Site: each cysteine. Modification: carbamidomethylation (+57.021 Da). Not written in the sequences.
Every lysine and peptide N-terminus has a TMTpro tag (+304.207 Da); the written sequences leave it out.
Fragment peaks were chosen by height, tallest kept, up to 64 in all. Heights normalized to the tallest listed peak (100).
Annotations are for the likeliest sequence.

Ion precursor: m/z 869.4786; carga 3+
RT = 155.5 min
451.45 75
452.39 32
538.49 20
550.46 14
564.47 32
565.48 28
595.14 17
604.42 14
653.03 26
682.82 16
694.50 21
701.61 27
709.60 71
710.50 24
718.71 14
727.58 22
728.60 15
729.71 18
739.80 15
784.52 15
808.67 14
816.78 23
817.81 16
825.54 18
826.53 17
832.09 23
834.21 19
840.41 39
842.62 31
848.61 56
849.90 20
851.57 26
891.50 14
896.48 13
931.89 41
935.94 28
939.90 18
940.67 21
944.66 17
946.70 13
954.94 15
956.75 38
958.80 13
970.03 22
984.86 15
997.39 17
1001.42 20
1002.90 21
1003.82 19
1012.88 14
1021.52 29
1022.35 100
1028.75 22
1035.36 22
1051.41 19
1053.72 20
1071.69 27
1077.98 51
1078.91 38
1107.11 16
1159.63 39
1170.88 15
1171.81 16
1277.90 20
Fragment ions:
* 1022.35 = b16++
* 451.45 = y1
* 709.60 = b11++
* 931.89 = b15-H2O++
* 840.41 = b13++ or y4
* 564.47 = y2
* 701.61 = y9++
* 653.03 = b10++
* 727.58 = y3
* 940.67 = b15++
* 1001.42 = y15++
* 944.66 = y14++
* 1171.81 = y7-H2O
Sequence: GEDLDSQVGVIDFSLYLK, firm, 99%
Modified residues: only the fixed ones
Elemental formula: C106[13C]14H190N22[15N]4O37
Monoisotopic mass: 2605.4136 Da
Mass error: +0.1 ppm
Matched intensity: 32%
From protein: RUN and FYVE domain-containing protein 1 (RUFY1, Q96T51)
Location: 270-287
Protein's organism: Homo sapiens
Observed mass: 2605.414 Da

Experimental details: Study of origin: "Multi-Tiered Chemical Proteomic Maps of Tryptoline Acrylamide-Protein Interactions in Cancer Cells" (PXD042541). The sample is from Homo sapiens. Recorded for this sample: strain: Ramos; material: cells. Proteins were digested with trypsin. Fragment ions were generated by CID. Low-resolution MS/MS; allow 0.5 m/z on fragment masses.